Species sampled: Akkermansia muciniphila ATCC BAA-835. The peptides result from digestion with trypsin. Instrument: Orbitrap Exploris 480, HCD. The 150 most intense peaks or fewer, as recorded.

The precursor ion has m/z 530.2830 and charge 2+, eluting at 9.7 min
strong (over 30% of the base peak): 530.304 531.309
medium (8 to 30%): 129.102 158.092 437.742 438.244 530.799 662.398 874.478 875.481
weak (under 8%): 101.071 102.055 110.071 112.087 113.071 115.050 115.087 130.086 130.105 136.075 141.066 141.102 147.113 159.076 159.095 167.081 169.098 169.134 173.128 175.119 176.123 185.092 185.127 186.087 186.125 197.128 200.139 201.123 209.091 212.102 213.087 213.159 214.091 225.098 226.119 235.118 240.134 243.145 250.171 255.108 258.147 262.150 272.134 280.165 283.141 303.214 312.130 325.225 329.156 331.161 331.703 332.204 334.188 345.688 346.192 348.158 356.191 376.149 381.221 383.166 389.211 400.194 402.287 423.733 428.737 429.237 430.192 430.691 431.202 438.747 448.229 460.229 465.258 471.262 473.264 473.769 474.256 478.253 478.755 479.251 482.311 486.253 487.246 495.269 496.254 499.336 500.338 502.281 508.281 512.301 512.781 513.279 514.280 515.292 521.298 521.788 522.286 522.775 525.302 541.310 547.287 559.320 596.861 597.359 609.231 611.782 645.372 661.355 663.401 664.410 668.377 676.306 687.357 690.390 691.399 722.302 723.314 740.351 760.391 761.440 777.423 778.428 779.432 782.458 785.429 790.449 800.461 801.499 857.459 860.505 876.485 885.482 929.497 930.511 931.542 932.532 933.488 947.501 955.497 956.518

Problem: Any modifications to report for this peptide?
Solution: No modification to report.

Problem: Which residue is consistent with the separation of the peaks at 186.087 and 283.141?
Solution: The observed gap, 97.054, agrees with the residue mass of proline (P), 97.053.

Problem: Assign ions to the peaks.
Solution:
175.12,y1
303.21,y2
402.29,y3
499.34,y4
250.17,y4²⁺
662.40,y5
331.70,y5²⁺
777.42,y6
874.48,y7
437.74,y7²⁺
473.26,y8²⁺
186.09,b2
283.14,b3
482.31,y4-NH3
645.37,y5-NH3
760.39,y6-NH3
857.46,y7-NH3
428.74,y7-H2O²⁺
158.09,a2
141.10,internal-AP-CO
169.10,internal-AP
169.13,internal-PV-CO
185.09,internal-PD-CO
197.13,internal-PV
213.09,internal-PD
325.23,internal-PVK
376.15,internal-PDY
112.09,immonium R-NH3
136.08,immonium Y
159.10,a2+i
176.12,y1+i
214.09,internal-PD+i
332.20,y5²⁺+i
429.24,y7-H2O²⁺+i
438.24,y7²⁺+i
438.75,y7²⁺+2i
473.77,y8²⁺+i
500.34,y4+i
663.40,y5+i
664.41,y5+2i
778.43,y6+i
779.43,y6+2i
875.48,y7+i
876.49,y7+2i

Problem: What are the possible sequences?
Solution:
  NAPDYPVKR: 99%

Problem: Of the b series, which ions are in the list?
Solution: b2 and b3.